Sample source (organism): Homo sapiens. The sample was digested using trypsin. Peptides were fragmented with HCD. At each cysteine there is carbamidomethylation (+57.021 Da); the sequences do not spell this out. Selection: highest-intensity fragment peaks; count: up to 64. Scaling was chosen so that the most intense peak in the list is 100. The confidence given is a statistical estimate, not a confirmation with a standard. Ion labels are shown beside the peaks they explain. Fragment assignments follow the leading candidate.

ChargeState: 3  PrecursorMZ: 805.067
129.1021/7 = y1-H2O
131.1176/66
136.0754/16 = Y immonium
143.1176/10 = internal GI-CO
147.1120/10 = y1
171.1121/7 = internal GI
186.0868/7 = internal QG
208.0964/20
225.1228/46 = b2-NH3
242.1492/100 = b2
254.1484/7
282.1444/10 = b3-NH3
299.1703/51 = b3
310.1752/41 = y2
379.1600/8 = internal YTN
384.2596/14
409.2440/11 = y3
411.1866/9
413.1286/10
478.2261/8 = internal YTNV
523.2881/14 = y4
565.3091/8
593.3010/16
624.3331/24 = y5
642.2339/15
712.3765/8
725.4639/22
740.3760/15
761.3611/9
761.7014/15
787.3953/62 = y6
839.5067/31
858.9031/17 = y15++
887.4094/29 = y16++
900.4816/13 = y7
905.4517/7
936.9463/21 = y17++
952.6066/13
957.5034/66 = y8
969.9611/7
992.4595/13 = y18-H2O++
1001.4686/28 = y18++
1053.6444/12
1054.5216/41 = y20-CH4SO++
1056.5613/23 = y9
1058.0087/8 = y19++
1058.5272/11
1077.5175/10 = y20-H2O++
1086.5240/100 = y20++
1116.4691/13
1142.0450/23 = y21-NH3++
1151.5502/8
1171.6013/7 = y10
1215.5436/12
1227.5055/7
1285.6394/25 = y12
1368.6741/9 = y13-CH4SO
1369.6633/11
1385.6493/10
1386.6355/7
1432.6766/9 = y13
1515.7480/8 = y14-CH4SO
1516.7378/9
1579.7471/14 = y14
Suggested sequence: LQGIEVGHFM(+15.99)GGDVGIYTNVYK
P(correct): 99%
Elemental formula: C109H165N27O33S
Share of listed intensity explained: 70%
From protein: Probable inactive serine protease 37 (PRSS37, A4D1T9)
Organism: Homo sapiens
Order taken from the database: L1-Q2